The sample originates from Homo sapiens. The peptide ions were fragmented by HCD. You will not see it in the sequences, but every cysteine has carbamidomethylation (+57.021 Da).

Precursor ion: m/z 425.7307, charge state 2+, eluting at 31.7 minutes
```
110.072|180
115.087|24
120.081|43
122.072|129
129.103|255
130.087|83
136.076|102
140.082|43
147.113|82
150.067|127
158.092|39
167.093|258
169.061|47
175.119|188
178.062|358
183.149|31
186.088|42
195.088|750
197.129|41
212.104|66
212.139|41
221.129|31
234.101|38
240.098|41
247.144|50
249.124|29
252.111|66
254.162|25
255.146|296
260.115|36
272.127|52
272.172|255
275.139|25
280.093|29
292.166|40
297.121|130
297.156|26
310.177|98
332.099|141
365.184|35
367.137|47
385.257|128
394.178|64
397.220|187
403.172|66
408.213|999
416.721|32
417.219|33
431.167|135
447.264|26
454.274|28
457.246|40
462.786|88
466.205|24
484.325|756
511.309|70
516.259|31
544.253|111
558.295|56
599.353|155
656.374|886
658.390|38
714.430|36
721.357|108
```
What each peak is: 110.072 is immonium H, 158.092 is y1-NH3, 167.093 is a2, 175.119 is y1, 195.088 is b2, 234.101 is b3-H2O, 252.111 is b3, 254.162 is y2-H2O, 255.146 is y2-NH3, 272.127 is int(GDV), 272.172 is y2, 367.137 is b4, 385.257 is y3, 397.220 is y7²⁺, 416.721 is p-H2O²⁺, 417.219 is p-NH3²⁺, 466.205 is b5, 484.325 is y4, 599.353 is y5, 656.374 is y6
Ranking:
1. GHGDVLPR | 99%
Chemical formula: C36H59N13O11
Theoretical neutral mass: 849.4457 Da
Error: +1.3 ppm
Explained intensity: 52%
Backbone bonds with an ion: 7 of 7
Protein: Alsin (ALS2, Q96Q42)
Neutral mass: 849.447 Da
Residues whose order the peaks leave open: none